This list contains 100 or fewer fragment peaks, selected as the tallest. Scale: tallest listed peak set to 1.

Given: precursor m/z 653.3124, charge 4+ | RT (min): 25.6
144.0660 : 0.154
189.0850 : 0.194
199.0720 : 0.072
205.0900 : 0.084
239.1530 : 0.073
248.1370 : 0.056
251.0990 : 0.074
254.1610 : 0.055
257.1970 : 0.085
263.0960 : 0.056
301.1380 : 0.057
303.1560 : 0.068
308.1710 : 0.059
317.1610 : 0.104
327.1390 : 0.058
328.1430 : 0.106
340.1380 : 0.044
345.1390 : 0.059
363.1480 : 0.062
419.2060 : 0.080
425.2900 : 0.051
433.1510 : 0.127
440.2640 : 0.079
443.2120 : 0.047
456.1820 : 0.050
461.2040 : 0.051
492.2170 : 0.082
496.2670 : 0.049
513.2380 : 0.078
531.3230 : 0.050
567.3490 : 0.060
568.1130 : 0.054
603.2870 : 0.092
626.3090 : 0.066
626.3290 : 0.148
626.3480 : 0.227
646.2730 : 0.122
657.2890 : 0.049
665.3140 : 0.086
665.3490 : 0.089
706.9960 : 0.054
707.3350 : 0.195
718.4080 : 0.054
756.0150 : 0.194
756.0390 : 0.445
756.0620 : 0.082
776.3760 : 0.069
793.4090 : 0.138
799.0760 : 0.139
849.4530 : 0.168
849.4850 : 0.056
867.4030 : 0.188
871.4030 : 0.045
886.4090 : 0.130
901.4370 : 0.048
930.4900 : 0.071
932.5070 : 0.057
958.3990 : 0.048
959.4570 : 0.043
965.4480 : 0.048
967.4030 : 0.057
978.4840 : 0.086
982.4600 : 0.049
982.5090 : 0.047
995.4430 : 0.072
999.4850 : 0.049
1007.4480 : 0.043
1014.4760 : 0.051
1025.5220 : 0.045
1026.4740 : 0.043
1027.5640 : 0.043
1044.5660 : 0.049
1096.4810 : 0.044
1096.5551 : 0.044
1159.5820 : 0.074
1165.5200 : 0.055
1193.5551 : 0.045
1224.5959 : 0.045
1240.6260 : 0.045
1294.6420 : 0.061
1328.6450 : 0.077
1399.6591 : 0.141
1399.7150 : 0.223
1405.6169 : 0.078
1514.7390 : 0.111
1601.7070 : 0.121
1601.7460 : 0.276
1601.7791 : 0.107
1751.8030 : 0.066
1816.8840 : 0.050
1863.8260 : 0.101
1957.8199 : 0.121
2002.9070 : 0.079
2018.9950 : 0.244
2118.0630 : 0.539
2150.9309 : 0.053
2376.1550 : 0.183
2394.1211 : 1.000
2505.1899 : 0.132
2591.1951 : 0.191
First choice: DTQFVRFDSDAASQRMEPRAPW (90%)
Modifications: none
Molecular formula: C113H168N34O36S
Calculated mass: 2609.2081 Da
Mass error: +4.7 ppm
Cleavages seen: 10 of 21
Peak annotations: y5 626.3480 | y7 886.4090 | y11 1328.6450 | y12 1399.7150 | y13 1514.7390 | y14 1601.7460 | y16 1863.8260 | y18+++ 706.9960 | y19+++ 756.0390 | y20 2394.1211 | b3 345.1390 | b4 492.2170 | y17-NH3 2002.9070 | y20-H2O 2376.1550 | b2-H2O 199.0720 | a2 189.0850

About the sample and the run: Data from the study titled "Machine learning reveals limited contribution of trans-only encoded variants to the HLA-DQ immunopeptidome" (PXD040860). organism=Homo sapiens. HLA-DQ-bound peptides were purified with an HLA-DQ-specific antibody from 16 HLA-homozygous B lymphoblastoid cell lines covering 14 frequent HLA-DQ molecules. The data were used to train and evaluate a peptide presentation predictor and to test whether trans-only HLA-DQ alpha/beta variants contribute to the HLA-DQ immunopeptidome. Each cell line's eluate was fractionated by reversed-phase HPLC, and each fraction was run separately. The sample: run type: fraction series; strain: IHW09031; material: HLA-homozygous B lymphoblastoid cells; medium: RPMI with 15% fetal bovine serum and sodium pyruvate; extract: HLA-DQ-bound peptides (SPVL3 antibody affinity eluate); fraction: RP-HPLC fraction 22. Protease treatment was omitted before the peptides were measured. The experiment used TripleTOF 5600 as its mass spectrometer.